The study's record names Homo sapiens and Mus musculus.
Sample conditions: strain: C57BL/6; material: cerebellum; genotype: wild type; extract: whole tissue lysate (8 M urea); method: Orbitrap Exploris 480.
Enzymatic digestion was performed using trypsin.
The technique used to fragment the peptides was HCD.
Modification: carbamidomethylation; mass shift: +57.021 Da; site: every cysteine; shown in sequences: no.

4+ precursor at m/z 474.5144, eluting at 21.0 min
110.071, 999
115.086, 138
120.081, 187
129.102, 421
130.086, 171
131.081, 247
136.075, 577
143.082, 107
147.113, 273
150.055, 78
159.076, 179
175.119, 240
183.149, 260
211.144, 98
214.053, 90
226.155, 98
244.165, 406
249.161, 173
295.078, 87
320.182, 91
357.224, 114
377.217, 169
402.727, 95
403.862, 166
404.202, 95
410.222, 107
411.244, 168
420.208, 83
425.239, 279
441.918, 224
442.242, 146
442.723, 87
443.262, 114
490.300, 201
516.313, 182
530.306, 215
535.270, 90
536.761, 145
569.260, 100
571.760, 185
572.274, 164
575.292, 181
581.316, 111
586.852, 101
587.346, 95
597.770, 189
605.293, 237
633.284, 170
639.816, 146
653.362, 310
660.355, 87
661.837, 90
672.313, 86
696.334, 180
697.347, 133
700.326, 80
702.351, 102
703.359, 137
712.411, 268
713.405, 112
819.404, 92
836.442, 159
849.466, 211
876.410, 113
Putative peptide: SRLLANGHPILNNNHPK - 90%
Mods: none
Elemental formula: C82H135N29O23
Precursor error: -0.0 ppm
Cleavages seen: 7 of 16
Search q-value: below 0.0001
What each peak is: y1 147.113 | y2 244.165 | y7 836.442 | b3 357.224 | b7 712.411 | b8 849.466 | b8++ 425.239 | b10++ 530.306 | b11++ 586.852 | y1-H2O 129.102 | y1-NH3 130.086 | y2-H2O 226.155 | y7-NH3 819.404 | immonium H 110.071